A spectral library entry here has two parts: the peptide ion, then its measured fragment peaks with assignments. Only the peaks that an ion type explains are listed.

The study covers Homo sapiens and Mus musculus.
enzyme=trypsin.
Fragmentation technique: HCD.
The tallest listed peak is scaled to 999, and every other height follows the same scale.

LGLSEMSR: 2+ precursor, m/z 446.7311
- 112.087 13 "imm(R-NH3)"
- 143.118 132 "a2"
- 158.092 19 "y1-NH3"
- 171.113 204 "b2"
- 173.128 33 "int. LS-CO"
- 175.119 70 "y1"
- 183.112 12 "int. LS-H2O"
- 201.123 39 "int. LS"
- 217.082 25 "int. SE"
- 219.081 14 "int. MS"
- 240.135 11 "int. GLS-H2O"
- 245.124 37 "y2-NH3"
- 258.145 26 "int. GLS"
- 262.150 35 "y2"
- 284.197 31 "b3"
- 353.220 10 "b4-H2O"
- 361.677 14 "y6^2"
- 376.164 25 "y3-NH3"
- 381.185 18 "y7-H2O^2"
- 387.188 11 "int. GLSE"
- 393.191 138 "y3"
- 437.727 19 "precursor-H2O^2"
- 504.221 14 "y4-H2O"
- 522.233 200 "y4"
- 591.253 36 "y5-H2O"
- 592.242 18 "y5-NH3"
- 609.265 840 "y5"
- 704.343 16 "y6-H2O"
- 722.349 295 "y6"
- 761.360 60 "y7-H2O"
- 762.348 23 "y7-NH3"
- 779.370 999 "y7"
ID confidence: 0.99

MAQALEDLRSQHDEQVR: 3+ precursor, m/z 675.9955
- 172.108 21 "int. AQ-CO"
- 175.090 230 "a2"
- 175.118 45 "y1"
- 200.102 93 "int. AQ"
- 203.085 139 "b2"
- 271.140 39 "int. AQA"
- 331.144 145 "b3"
- 402.179 65 "b4"
- 402.245 24 "y3"
- 531.289 115 "y4"
- 577.788 31 "y9^2"
- 632.314 38 "y16^3"
- 634.328 403 "y10^2"
- 646.317 37 "y5"
- 670.320 20 "precursor-NH3^3"
- 691.842 144 "y11^2"
- 747.356 36 "y12-H2O^2"
- 756.362 392 "y12^2"
- 783.369 34 "y6"
- 804.398 28 "y13-NH3^2"
- 812.904 646 "y13^2"
- 839.415 24 "y14-H2O^2"
- 839.912 39 "y14-NH3^2"
- 848.423 999 "y14^2"
- 903.450 80 "y15-H2O^2"
- 903.941 257 "y15-NH3^2"
- 912.453 444 "y15^2"
- 939.463 31 "y16-NH3^2"
- 947.971 381 "y16^2"
- 998.468 26 "y8"
ID confidence: 0.99